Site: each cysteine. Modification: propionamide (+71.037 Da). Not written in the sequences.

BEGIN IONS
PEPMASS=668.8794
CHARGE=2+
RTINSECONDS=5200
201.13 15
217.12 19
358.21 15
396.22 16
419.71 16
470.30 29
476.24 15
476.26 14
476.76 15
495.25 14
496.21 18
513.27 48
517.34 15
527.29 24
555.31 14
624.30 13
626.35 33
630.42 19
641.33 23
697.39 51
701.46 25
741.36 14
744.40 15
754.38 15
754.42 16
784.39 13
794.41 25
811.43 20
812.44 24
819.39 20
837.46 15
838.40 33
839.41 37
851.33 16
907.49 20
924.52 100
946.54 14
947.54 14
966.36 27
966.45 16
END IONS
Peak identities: y2 (217.12), b5 (513.27), b6 (626.35), b7 (697.39), b8 (811.43), b9 (924.52), b5-H2O (495.25), b8-NH3 (794.41), b9-NH3 (907.49), int(ANLP) (396.22)
Peptide call: AVINDIANLPVPT
ID confidence: 0.99
Modified residues: none; Calculated monoisotopic mass: 1335.7398 Da; Cleavages seen: 6 of 12; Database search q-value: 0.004; From protein: Methylglutaconyl-CoA hydratase, mitochondrial (AUH, Q13825); Residues: 163-175; Termini: one end was not made by the enzyme; Residues the ladder does not order: A1-D5, P10-V11, P12-T13

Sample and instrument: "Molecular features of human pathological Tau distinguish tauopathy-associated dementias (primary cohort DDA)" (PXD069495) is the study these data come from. The origin of the sample is Homo sapiens. Sample details: material: cerebral cortex; clinical group: chronic traumatic encephalopathy; extract: sarkosyl-insoluble fraction. Enzyme used for proteolysis: trypsin. Instrument for these spectra: timsTOF Pro.